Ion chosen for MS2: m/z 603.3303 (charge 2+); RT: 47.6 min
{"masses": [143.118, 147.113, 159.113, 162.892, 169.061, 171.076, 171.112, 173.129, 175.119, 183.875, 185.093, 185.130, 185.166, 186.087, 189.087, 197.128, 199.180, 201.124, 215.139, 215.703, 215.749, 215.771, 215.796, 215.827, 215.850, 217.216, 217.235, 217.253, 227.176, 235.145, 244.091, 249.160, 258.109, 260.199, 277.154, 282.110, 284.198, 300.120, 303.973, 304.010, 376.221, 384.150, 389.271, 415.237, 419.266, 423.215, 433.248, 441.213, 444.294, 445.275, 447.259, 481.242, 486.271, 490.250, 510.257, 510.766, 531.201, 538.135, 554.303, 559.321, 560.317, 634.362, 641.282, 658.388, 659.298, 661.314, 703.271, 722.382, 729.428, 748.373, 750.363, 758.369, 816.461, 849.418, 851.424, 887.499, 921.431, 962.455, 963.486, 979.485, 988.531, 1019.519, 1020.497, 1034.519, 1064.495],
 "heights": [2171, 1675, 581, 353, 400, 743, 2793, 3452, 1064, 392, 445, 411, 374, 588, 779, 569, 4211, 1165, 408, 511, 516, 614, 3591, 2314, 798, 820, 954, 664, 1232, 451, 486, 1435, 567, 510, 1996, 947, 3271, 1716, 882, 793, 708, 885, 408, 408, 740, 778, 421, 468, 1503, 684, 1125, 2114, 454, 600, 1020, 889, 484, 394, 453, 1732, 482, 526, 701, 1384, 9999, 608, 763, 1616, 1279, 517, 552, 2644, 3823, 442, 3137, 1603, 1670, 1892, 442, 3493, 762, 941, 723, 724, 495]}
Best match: LLQEYNNALK
Chance of being right: 0.99
PTMs: none; Molecular formula: C54H88N14O17; Mass error: +0.7 ppm; Share of listed intensity explained: 22%; Backbone bonds with an ion: 7 of 9; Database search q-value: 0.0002; Source protein: Optineurin (OPTN, Q3ZC32); Location: 390-399; Observed mass: 1204.646 Da
What each peak is: 147.11 y1, 199.18 a2, 227.18 b2, 260.20 y2, 445.28 y4, 481.24 y8-H2O²⁺, 490.25 y8²⁺, 559.32 y5, 722.38 y6, 851.42 y7, 962.46 y8-NH3, 979.49 y8
Likely interfering peptide: DTTASAVDVGLR (2+, m/z 602.81): 175.12 y1, 444.29 y4, 658.39 y6, 729.43 y7, 816.46 y8, 887.50 y9

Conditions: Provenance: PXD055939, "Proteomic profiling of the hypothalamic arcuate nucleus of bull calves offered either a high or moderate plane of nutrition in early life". The biological material was derived from Bos taurus. Experimental condition: material: hypothalamic arcuate nucleus. For digestion, trypsin was used. Note that the data were acquired on Q Exactive HF with HCD fragmentation.